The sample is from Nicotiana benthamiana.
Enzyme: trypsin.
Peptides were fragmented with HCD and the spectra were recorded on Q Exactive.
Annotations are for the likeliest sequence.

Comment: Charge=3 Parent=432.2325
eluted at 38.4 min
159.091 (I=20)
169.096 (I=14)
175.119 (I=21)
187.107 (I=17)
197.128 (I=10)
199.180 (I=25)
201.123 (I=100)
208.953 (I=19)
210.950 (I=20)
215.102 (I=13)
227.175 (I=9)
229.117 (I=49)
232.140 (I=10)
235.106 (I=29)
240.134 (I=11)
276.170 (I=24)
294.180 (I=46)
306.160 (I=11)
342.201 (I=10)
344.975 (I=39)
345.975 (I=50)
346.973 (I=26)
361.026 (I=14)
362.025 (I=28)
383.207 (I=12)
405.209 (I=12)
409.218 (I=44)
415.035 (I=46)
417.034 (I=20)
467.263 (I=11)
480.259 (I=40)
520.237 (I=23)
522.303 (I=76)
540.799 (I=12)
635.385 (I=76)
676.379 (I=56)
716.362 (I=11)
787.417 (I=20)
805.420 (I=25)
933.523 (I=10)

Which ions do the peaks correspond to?
159.091 imm(W)
187.107 a2
215.102 b2
276.170 y2-H2O
294.180 y2
383.207 internal-PVW
405.209 internal-FKE
467.263 y7^2
480.259 y3
520.237 internal-DFKE
540.799 y8^2
676.379 y5
716.362 b6
787.417 y6-H2O
805.420 y6
933.523 y7

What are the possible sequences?
VDFKEPVWFK
Estimated probability: 0.99

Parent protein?
Chlorophyll a-b binding protein, chloroplastic (LOC104242912, A0A1U7XZL5, Nicotiana sylvestris), residues 122 to 131 (not unique: other genes encoding it, 3).

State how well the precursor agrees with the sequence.
With a calculated m/z of 432.2325, the error comes to -0.1 ppm.

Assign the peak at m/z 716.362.
That peak, m/z 716.362, is b6: the first 6 residues (VDFKEP), charge 1+.

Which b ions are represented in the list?
b2 and b6.